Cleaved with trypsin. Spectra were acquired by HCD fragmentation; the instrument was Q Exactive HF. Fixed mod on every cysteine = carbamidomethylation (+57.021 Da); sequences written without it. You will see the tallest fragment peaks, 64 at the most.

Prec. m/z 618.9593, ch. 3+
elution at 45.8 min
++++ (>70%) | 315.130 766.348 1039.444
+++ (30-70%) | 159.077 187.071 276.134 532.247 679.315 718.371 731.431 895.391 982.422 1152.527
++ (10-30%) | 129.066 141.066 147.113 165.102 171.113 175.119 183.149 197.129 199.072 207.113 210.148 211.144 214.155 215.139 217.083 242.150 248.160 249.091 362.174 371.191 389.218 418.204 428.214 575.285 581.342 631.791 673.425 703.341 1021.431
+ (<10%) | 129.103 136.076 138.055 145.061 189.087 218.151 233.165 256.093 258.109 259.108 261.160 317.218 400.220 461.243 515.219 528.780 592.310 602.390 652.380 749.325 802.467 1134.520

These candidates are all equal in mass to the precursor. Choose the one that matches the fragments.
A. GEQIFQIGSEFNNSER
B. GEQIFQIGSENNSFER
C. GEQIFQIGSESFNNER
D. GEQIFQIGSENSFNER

The answer is C.

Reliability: confident
Assignments: 145.061 -> int GS; 159.077 -> a2; 171.113 -> int IG; 175.119 -> y1; 187.071 -> b2; 189.087 -> int SE-CO; 199.072 -> int SE-H2O; 214.155 -> int QI-CO; 217.083 -> int SE; 233.165 -> int IF-CO; 242.150 -> int QI; 258.109 -> int EQ; 261.160 -> int IF; 276.134 -> int FQ; 315.130 -> b3; 371.191 -> int EQI; 389.218 -> int QIF; 400.220 -> a4; 418.204 -> y3; 428.214 -> b4; 515.219 -> y4-NH3; 532.247 -> y4; 575.285 -> b5; 631.791 -> y11-H2O++; 679.315 -> y5; 703.341 -> b6; 749.325 -> y6-NH3; 766.348 -> y6; 895.391 -> y7; 982.422 -> y8; 1021.431 -> y9-H2O; 1039.444 -> y9; 1134.520 -> y10-H2O; 1152.527 -> y10